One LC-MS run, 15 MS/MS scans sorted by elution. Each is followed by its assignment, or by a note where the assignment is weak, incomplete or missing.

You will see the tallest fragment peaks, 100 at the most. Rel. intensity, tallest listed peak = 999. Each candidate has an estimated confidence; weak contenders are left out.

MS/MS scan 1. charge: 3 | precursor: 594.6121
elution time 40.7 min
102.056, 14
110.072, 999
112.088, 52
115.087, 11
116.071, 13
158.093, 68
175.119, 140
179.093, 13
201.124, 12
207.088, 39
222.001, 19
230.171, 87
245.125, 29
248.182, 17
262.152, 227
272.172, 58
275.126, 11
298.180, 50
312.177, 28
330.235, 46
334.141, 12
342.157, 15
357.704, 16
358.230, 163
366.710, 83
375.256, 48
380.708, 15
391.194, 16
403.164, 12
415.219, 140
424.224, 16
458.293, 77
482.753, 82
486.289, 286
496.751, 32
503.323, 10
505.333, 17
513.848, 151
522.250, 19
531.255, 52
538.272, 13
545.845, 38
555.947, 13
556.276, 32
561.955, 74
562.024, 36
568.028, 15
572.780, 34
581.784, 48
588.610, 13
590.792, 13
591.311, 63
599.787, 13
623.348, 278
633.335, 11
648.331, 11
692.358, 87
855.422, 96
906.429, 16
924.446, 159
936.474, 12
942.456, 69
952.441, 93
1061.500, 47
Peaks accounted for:
102.056 Imm-E
110.072 Imm-H
112.088 Imm-R-NH3
158.093 y1-NH3
175.119 y1
201.124 int SL
230.171 whole tag
245.125 y2-NH3
262.152 y2
275.126 int HH
312.177 b3++
330.235 a1
358.230 b1
380.708 b4++
391.194 y3
415.219 b5-H3PO4++
458.293 a2
486.289 b2
496.751 b6-H3PO4++
531.255 y9-H3PO4++
561.955 parent-H3PO4+++
588.610 parent-H2O+++
590.792 b8-H3PO4++
591.311 y5
599.787 y10-H3PO4++
623.348 b3
692.358 y6
855.422 y7
924.446 y8-H3PO4
1061.500 y9-H3PO4
Ranked matches:
- (+229.16)-QQHHS(+79.97)YTSLESR - 99%
Explained intensity: 74%
Source protein: Protein lin-7 homolog B (Lin7b, O88951)

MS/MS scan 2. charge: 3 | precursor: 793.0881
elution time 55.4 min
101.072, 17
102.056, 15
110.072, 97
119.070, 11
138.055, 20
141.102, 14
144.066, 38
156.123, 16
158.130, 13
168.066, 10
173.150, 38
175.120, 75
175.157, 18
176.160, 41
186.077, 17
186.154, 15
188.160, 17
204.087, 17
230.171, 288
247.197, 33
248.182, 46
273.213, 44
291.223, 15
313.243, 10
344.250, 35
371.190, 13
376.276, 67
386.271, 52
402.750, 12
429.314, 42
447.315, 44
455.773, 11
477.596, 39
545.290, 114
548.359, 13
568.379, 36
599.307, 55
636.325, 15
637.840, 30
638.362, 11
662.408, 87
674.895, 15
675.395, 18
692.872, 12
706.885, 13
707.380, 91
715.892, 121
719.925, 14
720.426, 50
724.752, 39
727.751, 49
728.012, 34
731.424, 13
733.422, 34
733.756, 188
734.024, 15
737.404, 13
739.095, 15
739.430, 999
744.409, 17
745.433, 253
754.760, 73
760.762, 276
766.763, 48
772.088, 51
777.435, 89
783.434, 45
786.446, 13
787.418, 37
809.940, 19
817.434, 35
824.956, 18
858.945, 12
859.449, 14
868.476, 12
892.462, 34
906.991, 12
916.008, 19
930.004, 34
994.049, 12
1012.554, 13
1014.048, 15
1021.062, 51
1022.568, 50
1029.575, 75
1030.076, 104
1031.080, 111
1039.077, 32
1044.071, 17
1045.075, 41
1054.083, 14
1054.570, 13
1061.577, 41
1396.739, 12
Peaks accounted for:
102.056 Imm-E
230.171 whole tag
376.276 y1
386.271 b1
447.315 y2
548.359 y3
568.379 b3-H2O
662.408 y4
674.895 y8++
675.395 y8++ isotope
733.422 b4
739.430 y9++
777.435 y5
787.418 parent-NH3+++
892.462 y6
Ranked matches:
- (+229.16)-RLSM(+15.99)S(+79.97)EVK(+229.16)DDNTAK(+229.16) - 85%
- (+229.16)-RLS(+79.97)M(+15.99)SEVK(+229.16)DDNTAK(+229.16) - 10%
Explained intensity: 36%
Source protein: Disks large homolog 5 (Dlg5, E9Q9R9)

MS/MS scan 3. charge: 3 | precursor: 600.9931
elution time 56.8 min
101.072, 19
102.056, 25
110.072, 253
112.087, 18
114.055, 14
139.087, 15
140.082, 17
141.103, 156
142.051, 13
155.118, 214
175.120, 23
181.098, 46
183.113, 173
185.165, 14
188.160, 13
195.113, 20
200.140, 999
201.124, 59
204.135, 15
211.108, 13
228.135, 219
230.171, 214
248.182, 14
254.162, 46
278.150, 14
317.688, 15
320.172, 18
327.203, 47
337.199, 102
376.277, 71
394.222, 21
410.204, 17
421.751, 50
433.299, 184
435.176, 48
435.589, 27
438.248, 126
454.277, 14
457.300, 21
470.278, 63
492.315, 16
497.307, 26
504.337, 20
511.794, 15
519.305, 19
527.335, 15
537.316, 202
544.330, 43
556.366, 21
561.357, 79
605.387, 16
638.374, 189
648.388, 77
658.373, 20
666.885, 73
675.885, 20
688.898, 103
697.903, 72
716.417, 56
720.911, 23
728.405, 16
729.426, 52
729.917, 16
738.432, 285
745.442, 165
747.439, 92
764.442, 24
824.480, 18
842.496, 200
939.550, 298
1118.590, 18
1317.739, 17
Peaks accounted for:
112.087 Imm-R-NH3
114.055 b1
230.171 whole tag
376.277 y1
433.299 y2
504.337 y3
544.330 y4-NH3
561.357 y4
648.388 y5
745.442 y6
Ranked matches:
- (+42.01)-AGPRPVVLS(+79.97)GPSGAGK(+229.16) - 90%
Explained intensity: 15%
Source protein: Guanylate kinase (Guk1, Q64520)

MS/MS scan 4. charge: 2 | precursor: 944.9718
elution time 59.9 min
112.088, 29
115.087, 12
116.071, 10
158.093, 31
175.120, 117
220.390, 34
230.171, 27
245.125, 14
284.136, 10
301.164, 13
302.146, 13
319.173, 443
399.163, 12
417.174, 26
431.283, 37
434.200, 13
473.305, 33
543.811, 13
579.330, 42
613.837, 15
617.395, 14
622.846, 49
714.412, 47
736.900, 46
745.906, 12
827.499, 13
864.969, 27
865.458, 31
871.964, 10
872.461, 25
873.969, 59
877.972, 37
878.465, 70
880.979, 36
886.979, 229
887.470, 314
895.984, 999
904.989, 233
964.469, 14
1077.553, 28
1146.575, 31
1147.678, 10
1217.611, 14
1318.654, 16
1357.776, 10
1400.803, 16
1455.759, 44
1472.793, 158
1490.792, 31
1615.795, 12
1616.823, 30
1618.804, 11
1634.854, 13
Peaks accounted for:
112.088 Imm-R-NH3
158.093 y1-NH3
175.120 y1
230.171 whole tag
245.125 y2-NH3
301.164 y3-H2O
302.146 y3-NH3
319.173 y3
417.174 y4-NH3
434.200 y4
473.305 b2
543.811 b9-H3PO4++
579.330 b10-H3PO4++
622.846 b11-H3PO4++
714.412 b5-H3PO4
736.900 b13-H3PO4++
827.499 b6-H3PO4
895.984 parent-H3PO4++
964.469 y10
1077.553 y11
1146.575 y12-H3PO4
1217.611 y13-H3PO4
1318.654 y14-H3PO4
1357.776 b12-H3PO4
1455.759 b12
1472.793 b13-H3PO4
Ranked matches:
- (+229.16)-SRTAS(+79.97)LTSAASIDGSR - 95%
Explained intensity: 63%
Source protein: Protein NDRG2 (Ndrg2, Q9QYG0)

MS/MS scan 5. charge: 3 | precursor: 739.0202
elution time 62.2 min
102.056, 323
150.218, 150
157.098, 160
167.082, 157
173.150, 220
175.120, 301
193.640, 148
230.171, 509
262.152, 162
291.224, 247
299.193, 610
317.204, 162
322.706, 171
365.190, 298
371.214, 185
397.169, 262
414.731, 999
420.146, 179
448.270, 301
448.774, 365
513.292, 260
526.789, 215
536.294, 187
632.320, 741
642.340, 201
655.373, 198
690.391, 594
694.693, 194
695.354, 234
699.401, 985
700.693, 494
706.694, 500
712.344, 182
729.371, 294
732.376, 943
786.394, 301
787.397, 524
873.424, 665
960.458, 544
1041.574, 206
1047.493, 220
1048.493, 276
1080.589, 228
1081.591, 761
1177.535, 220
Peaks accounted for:
102.056 Imm-E
193.640 b1++
230.171 whole tag
262.152 y2
365.190 y6++
371.214 b5-H3PO4++
414.731 b6-H3PO4++
632.320 y5
655.373 b4-NH3
712.344 y6-NH3
729.371 y6
786.394 y7
873.424 y8
960.458 y9
1047.493 y10
1048.493 y10 isotope
Ranked matches:
- (+229.16)-RASQS(+79.97)SLESSSGPPC(+57.02)IRS - 80%
- (+229.16)-RASQSS(+79.97)LESSSGPPC(+57.02)IRS - 10%
Source protein: Regulating synaptic membrane exocytosis protein 1 (Rims1, Q99NE5)

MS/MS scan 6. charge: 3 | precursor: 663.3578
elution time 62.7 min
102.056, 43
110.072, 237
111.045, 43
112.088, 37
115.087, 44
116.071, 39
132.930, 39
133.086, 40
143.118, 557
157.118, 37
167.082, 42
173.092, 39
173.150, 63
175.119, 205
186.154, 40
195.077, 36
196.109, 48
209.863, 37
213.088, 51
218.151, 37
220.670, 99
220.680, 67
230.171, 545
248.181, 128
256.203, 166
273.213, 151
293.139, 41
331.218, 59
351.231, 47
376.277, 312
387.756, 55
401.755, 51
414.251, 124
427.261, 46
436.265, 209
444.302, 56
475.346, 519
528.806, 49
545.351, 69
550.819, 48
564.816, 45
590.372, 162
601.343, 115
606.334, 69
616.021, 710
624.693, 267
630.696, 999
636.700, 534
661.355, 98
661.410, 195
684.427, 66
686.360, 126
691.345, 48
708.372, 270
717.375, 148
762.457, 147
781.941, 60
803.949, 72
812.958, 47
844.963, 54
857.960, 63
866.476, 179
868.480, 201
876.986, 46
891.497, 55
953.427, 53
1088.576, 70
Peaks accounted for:
102.056 Imm-E
112.088 Imm-R-NH3
230.171 whole tag
331.218 b1
351.231 b4++
376.277 y1
401.755 b5++
436.265 b6-H3PO4++
444.302 b2
475.346 y2
545.351 b3
564.816 b8-H3PO4++
590.372 y3
630.696 parent-H3PO4+++
661.410 y4
684.427 b4-NH3
708.372 b11-H3PO4++
762.457 y5
891.497 y6
1088.576 y8-H3PO4
Ranked matches:
- (+229.16)-TLTRTS(+79.97)QETADVK(+229.16) - 95%
Explained intensity: 42%
Source protein: Nuclear pore complex protein Nup93 (Nup93, Q8BJ71)

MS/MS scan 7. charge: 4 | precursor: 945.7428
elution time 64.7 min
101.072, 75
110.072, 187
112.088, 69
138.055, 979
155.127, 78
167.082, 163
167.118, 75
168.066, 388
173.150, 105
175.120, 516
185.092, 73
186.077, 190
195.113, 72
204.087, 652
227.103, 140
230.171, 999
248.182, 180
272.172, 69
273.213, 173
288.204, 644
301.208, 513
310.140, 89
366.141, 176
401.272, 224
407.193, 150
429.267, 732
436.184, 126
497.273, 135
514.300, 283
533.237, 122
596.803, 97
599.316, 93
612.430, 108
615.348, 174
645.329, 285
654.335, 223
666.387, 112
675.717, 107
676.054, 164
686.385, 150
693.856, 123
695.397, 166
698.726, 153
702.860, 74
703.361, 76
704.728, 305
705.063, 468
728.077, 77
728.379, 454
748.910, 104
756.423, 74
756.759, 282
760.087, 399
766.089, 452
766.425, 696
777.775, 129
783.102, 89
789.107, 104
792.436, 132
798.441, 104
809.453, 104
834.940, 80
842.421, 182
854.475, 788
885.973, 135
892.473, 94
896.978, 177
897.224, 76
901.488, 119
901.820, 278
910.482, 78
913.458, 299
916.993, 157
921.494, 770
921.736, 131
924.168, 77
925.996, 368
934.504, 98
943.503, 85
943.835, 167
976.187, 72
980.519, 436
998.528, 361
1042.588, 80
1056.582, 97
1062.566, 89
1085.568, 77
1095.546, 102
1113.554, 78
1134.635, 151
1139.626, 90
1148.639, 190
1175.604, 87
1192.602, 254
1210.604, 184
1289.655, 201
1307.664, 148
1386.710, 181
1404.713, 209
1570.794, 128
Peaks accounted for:
101.072 Imm-Q
112.088 Imm-R-NH3
167.082 int PS-H2O
167.118 int PP-CO
175.120 y1
185.092 int PS
195.113 int PP
227.103 int PE
230.171 whole tag
273.213 a1
288.204 y2
301.208 b1
310.140 int PPD
401.272 a2
407.193 int PPPD
429.267 b2
497.273 y4-NH3
514.300 y4
596.803 y12-H2O++
615.348 y5
645.329 y13-H2O++
654.335 y13++
675.717 b13+++
676.054 b13+++ isotope
686.385 y6
693.856 y14-H2O++
702.860 y14++
703.361 y14++ isotope
704.728 b14+++
705.063 b14+++ isotope
728.379 b5
748.910 b10++
842.421 b6
854.475 y8
913.458 b7
980.519 y10-H2O
998.528 y10
1056.582 b14++
1095.546 y11-H2O
1113.554 y11
1139.626 b16-H3PO4++
1192.602 y12-H2O
1210.604 y12
1289.655 y13-H2O
1307.664 y13
1386.710 y14-H2O
1404.713 y14
1570.794 y16-H3PO4
Ranked matches:
- (+229.16)-AQPSDNAPEK(+229.16)GNK(+229.16)SPS(+79.97)PPPDGSPAATPEIR - 85%
- (+229.16)-AQPSDNAPEK(+229.16)GNK(+229.16)S(+79.97)PSPPPDGSPAATPEIR - 10%
Explained intensity: 53%
Source protein: Myc box-dependent-interacting protein 1 (Bin1, O08539)

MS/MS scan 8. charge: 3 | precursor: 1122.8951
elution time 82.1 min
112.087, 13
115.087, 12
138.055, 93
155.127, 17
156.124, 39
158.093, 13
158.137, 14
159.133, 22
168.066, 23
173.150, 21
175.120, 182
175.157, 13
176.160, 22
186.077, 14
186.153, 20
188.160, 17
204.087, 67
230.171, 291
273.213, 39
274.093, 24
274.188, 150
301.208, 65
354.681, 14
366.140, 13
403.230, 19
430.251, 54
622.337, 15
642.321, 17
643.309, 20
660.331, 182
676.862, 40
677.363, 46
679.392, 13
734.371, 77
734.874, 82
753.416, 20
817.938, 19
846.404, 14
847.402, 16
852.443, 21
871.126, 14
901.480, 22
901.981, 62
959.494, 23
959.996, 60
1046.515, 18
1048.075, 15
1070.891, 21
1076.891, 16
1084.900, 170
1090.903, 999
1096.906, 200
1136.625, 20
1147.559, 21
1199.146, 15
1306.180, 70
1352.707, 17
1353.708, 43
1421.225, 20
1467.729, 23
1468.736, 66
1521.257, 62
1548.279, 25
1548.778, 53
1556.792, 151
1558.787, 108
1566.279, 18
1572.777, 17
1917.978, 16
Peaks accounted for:
112.087 Imm-R-NH3
158.093 y1-NH3
175.120 y1
230.171 whole tag
273.213 a1
274.188 y2
301.208 b1
403.230 y3
430.251 b2
642.321 y5-H2O
643.309 y5-NH3
660.331 y5
676.862 b8++
677.363 b8++ isotope
734.371 b9++
734.874 b9++ isotope
846.404 y7
901.480 y14-H3PO4++
959.494 y8
1046.515 y9
1136.625 b6
1147.559 y10
1352.707 b8
1467.729 b9
1548.778 b10-H2O
Ranked matches:
- (+229.16)-AEGYEK(+229.16)TDDVS(+79.97)EK(+229.16)TSLADQEEVR - 95%
Explained intensity: 36%
Source protein: Phospholipid-transporting ATPase IA (Atp8a1, P70704)

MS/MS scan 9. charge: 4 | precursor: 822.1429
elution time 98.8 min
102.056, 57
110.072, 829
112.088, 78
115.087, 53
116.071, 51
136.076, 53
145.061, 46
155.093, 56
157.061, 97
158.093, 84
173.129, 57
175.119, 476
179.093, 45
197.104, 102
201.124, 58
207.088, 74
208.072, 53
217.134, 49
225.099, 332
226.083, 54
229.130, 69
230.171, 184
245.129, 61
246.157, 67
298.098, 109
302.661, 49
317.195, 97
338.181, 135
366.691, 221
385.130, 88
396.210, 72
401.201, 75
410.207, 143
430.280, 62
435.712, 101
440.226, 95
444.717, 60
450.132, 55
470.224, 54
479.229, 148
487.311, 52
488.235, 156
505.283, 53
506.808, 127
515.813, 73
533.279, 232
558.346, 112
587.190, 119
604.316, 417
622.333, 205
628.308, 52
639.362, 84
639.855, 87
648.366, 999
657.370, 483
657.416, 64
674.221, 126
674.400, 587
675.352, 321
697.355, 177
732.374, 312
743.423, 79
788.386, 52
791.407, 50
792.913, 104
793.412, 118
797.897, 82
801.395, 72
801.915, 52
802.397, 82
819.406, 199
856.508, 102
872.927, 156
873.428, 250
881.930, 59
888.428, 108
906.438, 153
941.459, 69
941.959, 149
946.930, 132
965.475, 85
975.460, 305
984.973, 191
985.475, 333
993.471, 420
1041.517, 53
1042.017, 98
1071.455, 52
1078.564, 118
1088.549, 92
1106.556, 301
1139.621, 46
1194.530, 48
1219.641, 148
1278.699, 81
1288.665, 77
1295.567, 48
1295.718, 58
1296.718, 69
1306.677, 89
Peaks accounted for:
102.056 Imm-E
110.072 Imm-H
112.088 Imm-R-NH3
145.061 int GS
158.093 y1-NH3
173.129 int SL-CO
175.119 y1
197.104 int SH-CO
201.124 int SL
207.088 int SH-H2O
217.134 int PF-CO
225.099 int SH
229.130 y2-NH3
230.171 whole tag
245.129 int PF
246.157 y2
298.098 int HC(+57.02)
317.195 y3
338.181 int ISH
385.130 int SHC(+57.02)
430.280 y4
440.226 int PADR
450.132 int C(+57.02)SSD
505.283 a3
506.808 y9-H3PO4++
533.279 b3
604.316 b4
648.366 y12-H3PO4++
657.370 y6-NH3
674.400 y6
675.352 b5
697.355 y12++
732.374 b6
743.423 y7-H3PO4
791.407 a7
792.913 y15-H3PO4++
793.412 y15-H3PO4++ isotope
801.395 b7-H2O
819.406 b7
856.508 y8-H3PO4
872.927 y16-H3PO4++
873.428 y16-H3PO4++ isotope
888.428 b8-H2O
906.438 b8
941.459 y17-H3PO4++
941.959 y17-H3PO4++ isotope
946.930 b17++
965.475 a9
975.460 b9-H2O
984.973 y18-H3PO4++
985.475 y18-H3PO4++ isotope
993.471 b9
1041.517 y19-H3PO4++
1042.017 y19-H3PO4++ isotope
1078.564 a10
1088.549 b10-H2O
1106.556 b10
1219.641 b11
1288.665 b12-H2O
1295.718 y12-H3PO4
1296.718 y12-H3PO4 isotope
1306.677 b12
Ranked matches:
- (+229.16)-SSEAAGSSSLISHC(+57.02)SSDPADRLS(+79.97)PFLAAR - 99%
Explained intensity: 78%
Source protein: TBC1 domain family member 24 (Tbc1d24, Q3UUG6)

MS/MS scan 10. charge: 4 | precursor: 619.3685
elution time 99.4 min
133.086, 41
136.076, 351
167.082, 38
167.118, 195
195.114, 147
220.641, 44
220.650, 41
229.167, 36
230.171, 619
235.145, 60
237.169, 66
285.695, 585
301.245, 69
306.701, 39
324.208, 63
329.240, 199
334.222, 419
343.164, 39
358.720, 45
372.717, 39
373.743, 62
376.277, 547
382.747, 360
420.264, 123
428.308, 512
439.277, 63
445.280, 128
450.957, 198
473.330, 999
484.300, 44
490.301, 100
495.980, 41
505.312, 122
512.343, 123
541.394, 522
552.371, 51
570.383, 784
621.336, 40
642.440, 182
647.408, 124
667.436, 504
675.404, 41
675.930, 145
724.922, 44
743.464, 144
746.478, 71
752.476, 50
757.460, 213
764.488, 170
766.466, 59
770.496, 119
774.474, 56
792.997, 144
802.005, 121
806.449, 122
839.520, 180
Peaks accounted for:
136.076 Imm-Y
167.118 int PP-CO
195.114 int PP
230.171 whole tag
237.169 y2++
285.695 y3++
301.245 a1
329.240 b1
334.222 y4++
376.277 y1
382.747 y5++
428.308 b2
473.330 y2
512.343 int PGK(+229.16)
541.394 b3
552.371 y3-H2O
570.383 y3
642.440 b4
667.436 y4
675.404 int PGK(+229.16)Y
675.930 b9-H3PO4++
724.922 b9++
757.460 b10-H3PO4++
764.488 y5
770.496 b5
774.474 int PGK(+229.16)YV
806.449 b10++
839.520 b6-H3PO4
Ranked matches:
- (+229.16)-VVITQS(+79.97)PGK(+229.16)YVPPPPK(+229.16) - 99%
Explained intensity: 80%
Source protein: Transmembrane protein 185B (Tmem185b, Q8R3R5)

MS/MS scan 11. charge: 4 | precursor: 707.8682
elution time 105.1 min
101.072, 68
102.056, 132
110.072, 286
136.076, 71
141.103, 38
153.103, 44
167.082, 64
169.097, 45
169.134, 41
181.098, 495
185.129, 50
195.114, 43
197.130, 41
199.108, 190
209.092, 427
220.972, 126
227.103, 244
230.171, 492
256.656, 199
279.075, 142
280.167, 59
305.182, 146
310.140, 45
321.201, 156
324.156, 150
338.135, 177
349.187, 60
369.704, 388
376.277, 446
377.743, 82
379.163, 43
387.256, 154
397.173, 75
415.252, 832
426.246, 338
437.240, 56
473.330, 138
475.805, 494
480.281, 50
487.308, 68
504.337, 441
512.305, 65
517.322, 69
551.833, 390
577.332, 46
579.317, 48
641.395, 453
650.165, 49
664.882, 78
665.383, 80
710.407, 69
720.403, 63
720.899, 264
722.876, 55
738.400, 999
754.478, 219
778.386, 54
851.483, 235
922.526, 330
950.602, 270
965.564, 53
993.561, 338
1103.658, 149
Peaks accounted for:
101.072 Imm-Q
102.056 Imm-E
110.072 Imm-H
169.134 int PV-CO
185.129 int LA
195.114 int PP
197.130 int PV
199.108 int PE-CO
209.092 int PE-H2O
227.103 int PE
230.171 whole tag
279.075 int PT(+79.97)
321.201 y3++
324.156 int PPE
376.277 y1
377.743 y4++
387.256 a2
415.252 b2
437.240 int PPEL
475.805 y6++
487.308 y2-NH3
504.337 y2
512.305 b3
517.322 y7-H3PO4++
579.317 int PPELAA
641.395 y3
710.407 a5
722.876 y10++
738.400 b5
754.478 y4
851.483 b6
922.526 b7
950.602 y6
965.564 a8
993.561 b8
Ranked matches:
- (+229.16)-GQPPELAALPT(+79.97)PEST(+79.97)PVLHQK(+229.16) - 75%
- (+229.16)-GQPPELAALPTPES(+79.97)T(+79.97)PVLHQK(+229.16) - 10%
- (+229.16)-GQPPELAALPT(+79.97)PES(+79.97)TPVLHQK(+229.16) - 10%
Source protein: Semaphorin-6D (Sema6d, Q76KF0)

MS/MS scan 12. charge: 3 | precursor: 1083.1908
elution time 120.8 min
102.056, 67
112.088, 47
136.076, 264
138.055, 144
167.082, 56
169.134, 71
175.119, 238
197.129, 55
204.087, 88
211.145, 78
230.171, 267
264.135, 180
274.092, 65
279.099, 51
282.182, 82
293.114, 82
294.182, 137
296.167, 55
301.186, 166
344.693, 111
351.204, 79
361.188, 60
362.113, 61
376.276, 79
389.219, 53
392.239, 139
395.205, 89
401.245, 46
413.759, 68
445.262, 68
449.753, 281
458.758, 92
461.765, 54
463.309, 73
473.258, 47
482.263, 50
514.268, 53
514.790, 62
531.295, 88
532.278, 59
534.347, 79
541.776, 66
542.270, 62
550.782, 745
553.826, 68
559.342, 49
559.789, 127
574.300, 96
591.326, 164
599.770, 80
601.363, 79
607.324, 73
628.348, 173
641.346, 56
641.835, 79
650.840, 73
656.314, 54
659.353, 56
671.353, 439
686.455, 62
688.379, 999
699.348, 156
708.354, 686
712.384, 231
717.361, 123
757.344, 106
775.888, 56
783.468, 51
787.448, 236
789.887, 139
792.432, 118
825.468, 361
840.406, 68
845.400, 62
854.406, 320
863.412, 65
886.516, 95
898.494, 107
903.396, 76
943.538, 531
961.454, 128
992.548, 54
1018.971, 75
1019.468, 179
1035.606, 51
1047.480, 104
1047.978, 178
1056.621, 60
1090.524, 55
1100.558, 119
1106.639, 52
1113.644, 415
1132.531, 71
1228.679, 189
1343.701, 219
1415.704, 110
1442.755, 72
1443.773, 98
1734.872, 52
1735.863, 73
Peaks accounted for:
102.056 Imm-E
112.088 Imm-R-NH3
136.076 Imm-Y
169.134 int VP-CO
175.119 y1
197.129 int VP
230.171 whole tag
279.099 int DY
293.114 int YE
294.182 int VPP
296.167 y5++
301.186 b3++
344.693 y6++
351.204 int PPVG
392.239 b5-H3PO4++
395.205 y3
445.262 b2
449.753 b6-H3PO4++
514.268 int PPVGY
550.782 b8-H3PO4++
574.300 y5-NH3
591.326 y5
599.770 b8++
601.363 b3
607.324 b9-H3PO4++
650.840 b10-H3PO4++
656.314 b9++
671.353 y6-NH3
688.379 y6
708.354 b11-H3PO4++
757.344 b11++
783.468 b5-H3PO4
787.448 y7
789.887 b12-H3PO4++
854.406 b13-H3PO4++
886.516 y8
898.494 b6-H3PO4
903.396 b13++
943.538 y9
961.454 b15-H3PO4++
1018.971 b16-H3PO4++
1019.468 b16-H3PO4++ isotope
1047.480 b17-H3PO4++
1047.978 b17-H3PO4++ isotope
1056.621 y10
1100.558 b8-H3PO4
1113.644 y11
1132.531 b19-H3PO4++
1228.679 y12
1343.701 y13
1415.704 b11-H3PO4
1442.755 y14
1734.872 y16
1735.863 y16 isotope
Ranked matches:
- (+229.16)-SQRIS(+79.97)DSDISDYEVDDGIGVVPPVGYR - 90%
- (+229.16)-SQRISDS(+79.97)DISDYEVDDGIGVVPPVGYR - 5%
Explained intensity: 70%
Source protein: Regulating synaptic membrane exocytosis protein 1 (Rims1, Q99NE5)

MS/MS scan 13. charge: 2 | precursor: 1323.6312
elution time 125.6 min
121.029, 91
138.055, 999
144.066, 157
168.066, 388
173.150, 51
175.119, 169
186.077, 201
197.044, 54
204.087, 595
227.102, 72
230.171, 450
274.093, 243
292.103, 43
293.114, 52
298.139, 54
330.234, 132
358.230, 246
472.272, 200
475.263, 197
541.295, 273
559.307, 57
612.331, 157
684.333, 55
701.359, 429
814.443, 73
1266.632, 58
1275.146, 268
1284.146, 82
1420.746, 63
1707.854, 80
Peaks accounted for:
175.119 y1
230.171 whole tag
298.139 int PEA
330.234 a1
358.230 b1
472.272 b2
475.263 y4
541.295 b3-H3PO4
612.331 b4-H3PO4
684.333 y6-NH3
701.359 y6
814.443 y7
Ranked matches:
- (+229.16)-QNS(+79.97)ATESAESIEIYIPEAQTR - 45%
- (+229.16)-QNSAT(+79.97)ESAESIEIYIPEAQTR - 15%
- (+229.16)-QNSATES(+79.97)AESIEIYIPEAQTR - 10%
- (+229.16)-QNSATESAES(+79.97)IEIYIPEAQTR - 10%
Source protein: Disks large-associated protein 1 (Dlgap1, Q9D415)

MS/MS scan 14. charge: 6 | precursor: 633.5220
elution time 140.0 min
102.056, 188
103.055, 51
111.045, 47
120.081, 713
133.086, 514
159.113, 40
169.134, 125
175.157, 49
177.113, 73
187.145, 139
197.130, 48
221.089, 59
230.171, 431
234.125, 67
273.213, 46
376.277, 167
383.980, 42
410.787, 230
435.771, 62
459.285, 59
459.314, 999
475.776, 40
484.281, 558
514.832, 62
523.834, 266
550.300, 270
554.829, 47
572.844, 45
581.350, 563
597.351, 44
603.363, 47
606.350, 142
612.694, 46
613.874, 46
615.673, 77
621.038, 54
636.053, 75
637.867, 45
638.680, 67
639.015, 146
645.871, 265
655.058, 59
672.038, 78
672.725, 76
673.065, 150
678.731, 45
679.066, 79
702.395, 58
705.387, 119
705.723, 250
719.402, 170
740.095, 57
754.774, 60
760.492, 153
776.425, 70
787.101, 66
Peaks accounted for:
102.056 Imm-E
120.081 Imm-F
169.134 int PV-CO
197.130 int PV
230.171 whole tag
376.277 y1
410.787 y3++
459.314 y4++
484.281 b7-H3PO4++
514.832 y5-H2O++
523.834 y5++
550.300 b10+++
581.350 y6++
615.673 b12+++
645.871 y7++
719.402 y8++
776.425 y9++
787.101 b17+++
Ranked matches:
- (+229.16)-VTRPNTS(+79.97)PEK(+229.16)PVSVTINFEDEPSK(+229.16)K(+229.16) - 75%
- (+229.16)-VTRPNT(+79.97)SPEK(+229.16)PVSVTINFEDEPSK(+229.16)K(+229.16) - 5%
Source protein: Sodium bicarbonate cotransporter 3 (Slc4a7, Q8BTY2)

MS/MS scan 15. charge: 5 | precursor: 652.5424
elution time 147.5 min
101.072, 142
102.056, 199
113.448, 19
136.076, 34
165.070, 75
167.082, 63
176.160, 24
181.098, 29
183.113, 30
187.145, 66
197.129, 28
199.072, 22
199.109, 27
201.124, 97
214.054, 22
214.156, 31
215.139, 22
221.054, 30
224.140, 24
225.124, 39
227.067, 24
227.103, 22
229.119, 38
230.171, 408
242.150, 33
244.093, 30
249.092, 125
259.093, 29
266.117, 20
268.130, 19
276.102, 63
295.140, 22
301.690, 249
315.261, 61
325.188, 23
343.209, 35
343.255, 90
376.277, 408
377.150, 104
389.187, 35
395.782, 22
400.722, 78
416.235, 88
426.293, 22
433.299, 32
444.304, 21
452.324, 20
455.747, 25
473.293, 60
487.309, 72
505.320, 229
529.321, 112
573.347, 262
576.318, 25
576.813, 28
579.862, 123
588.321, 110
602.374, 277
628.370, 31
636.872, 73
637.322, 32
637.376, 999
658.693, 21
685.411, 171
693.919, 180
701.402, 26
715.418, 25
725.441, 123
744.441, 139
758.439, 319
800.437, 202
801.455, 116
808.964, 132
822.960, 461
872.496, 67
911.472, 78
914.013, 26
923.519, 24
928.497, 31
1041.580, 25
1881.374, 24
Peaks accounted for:
101.072 Imm-Q
102.056 Imm-E
183.113 int VT-H2O
199.109 int PE-CO
201.124 int VT
214.156 int QL-CO
227.103 int PE
229.119 int LD
230.171 whole tag
242.150 int QL
244.093 int QD
249.092 int TM(+15.99)
259.093 int EE
276.102 int M(+15.99)Q
301.690 y3++
315.261 a1
343.209 y4-H3PO4++
343.255 b1
376.277 y1
377.150 int TM(+15.99)Q
389.187 int M(+15.99)QL
400.722 y5-H3PO4++
426.293 b2-H2O
444.304 b2
473.293 int DK(+229.16)
487.309 y2-H2O
505.320 y2
573.347 b3
579.862 b6++
588.321 int DK(+229.16)D
602.374 y3
628.370 b7-H2O++
637.376 b7++
685.411 y4-H3PO4
693.919 b8++
701.402 int LDK(+229.16)D
715.418 int ELDK(+229.16)
758.439 b9++
800.437 y5-H3PO4
801.455 b5
822.960 b10++
872.496 b11++
914.013 b12-H2O++
928.497 y6-H3PO4
1041.580 y7-H3PO4
Ranked matches:
- (+229.16)-ITELDK(+229.16)DLEEVTM(+15.99)QLQDT(+79.97)PEK(+229.16) - 99%
Explained intensity: 79%
Source protein: Gamma-aminobutyric acid type B receptor subunit 2 (Gabbr2, Q80T41)

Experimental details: Species: Mus musculus. Digest: trypsin. Peptide fragmentation: HCD.